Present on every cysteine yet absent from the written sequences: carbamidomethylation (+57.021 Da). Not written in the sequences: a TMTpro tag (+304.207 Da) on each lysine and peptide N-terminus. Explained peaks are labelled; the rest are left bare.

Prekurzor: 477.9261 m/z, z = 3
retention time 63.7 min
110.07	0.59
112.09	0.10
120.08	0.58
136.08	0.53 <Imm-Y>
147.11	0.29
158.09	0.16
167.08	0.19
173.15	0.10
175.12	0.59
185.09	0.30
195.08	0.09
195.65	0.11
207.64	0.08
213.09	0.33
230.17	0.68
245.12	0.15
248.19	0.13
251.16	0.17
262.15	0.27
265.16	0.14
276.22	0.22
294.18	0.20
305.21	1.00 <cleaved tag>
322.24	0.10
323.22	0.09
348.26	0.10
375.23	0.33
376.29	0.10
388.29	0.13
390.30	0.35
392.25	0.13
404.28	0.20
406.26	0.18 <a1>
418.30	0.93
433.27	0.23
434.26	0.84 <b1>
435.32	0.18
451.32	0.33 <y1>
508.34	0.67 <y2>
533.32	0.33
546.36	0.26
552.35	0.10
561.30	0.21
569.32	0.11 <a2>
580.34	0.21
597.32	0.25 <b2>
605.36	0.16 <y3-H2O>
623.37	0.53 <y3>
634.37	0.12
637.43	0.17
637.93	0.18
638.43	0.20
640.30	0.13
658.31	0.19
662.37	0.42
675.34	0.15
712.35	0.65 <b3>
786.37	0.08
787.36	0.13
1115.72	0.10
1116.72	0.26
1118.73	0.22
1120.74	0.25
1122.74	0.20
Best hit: EYDPDGK
Probability correct: 99%
Modifications: only the fixed ones
Chemical formula: C51[13C]14H100N10[15N]4O21
Calculated mass: 1430.7539 Da
Cleavages seen: 6 of 6
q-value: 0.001

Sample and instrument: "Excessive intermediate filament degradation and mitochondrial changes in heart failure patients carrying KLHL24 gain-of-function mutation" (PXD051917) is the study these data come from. Biological source: Homo sapiens. enzyme=trypsin. MS instrument: Orbitrap Exploris 480 | fragmentation: HCD.